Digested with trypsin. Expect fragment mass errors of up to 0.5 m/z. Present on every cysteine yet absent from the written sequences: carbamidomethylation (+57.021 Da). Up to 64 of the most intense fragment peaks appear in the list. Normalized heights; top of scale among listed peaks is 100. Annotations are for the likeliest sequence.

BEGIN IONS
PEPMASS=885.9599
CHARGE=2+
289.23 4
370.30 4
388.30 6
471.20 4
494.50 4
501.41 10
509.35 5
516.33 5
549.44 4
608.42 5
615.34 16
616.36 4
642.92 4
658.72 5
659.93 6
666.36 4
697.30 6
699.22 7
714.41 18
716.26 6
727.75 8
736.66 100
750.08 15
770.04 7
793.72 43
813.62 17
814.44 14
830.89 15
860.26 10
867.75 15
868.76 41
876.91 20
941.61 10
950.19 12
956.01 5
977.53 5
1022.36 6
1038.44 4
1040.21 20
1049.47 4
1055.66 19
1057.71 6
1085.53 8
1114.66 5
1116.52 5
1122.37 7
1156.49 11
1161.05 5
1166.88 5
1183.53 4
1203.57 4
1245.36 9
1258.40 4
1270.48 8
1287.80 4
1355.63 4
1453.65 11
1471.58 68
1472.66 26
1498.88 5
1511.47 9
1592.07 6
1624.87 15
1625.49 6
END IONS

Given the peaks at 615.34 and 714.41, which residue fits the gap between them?
Between the peaks lies a gap of 99.07, matching valine (V), for which the residue mass is 99.07.

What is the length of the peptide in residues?
Residue count: 15.

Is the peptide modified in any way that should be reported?
Yes, it bears oxidation to kynurenine on W6.

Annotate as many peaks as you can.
[(370.30, "y3-H2O"), (388.30, "y3"), (501.41, "y4"), (509.35, "b5-NH3"), (615.34, "y5"), (616.36, "y5 isotope"), (697.30, "y6-NH3"), (699.22, "b6-NH3"), (714.41, "y6"), (716.26, "b6"), (736.66, "y12²⁺"), (793.72, "y13²⁺"), (813.62, "y7"), (876.91, "prec-H2O²⁺"), (941.61, "y8"), (1038.44, "y9-NH3"), (1040.21, "b9-NH3"), (1055.66, "y9"), (1156.49, "b10"), (1245.36, "y10"), (1270.48, "b11"), (1355.63, "a12"), (1453.65, "y12-H2O"), (1471.58, "y12"), (1472.66, "y12 isotope"), (1511.47, "b13"), (1624.87, "b14")]

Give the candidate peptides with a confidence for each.
NANPEW[Trp->Kynurenin]NQVVNLQIK
Assignment confidence: very likely
Close rivals: none found

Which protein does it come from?
Myoferlin (MYOF, Q9NZM1), residues 416 to 430.

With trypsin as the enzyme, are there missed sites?
Zero missed sites.

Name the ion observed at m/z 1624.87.
The peak at m/z 1624.87 is the ion b14, which here means the first 14 residues (NANPEWNQVVNLQI), charge 1+.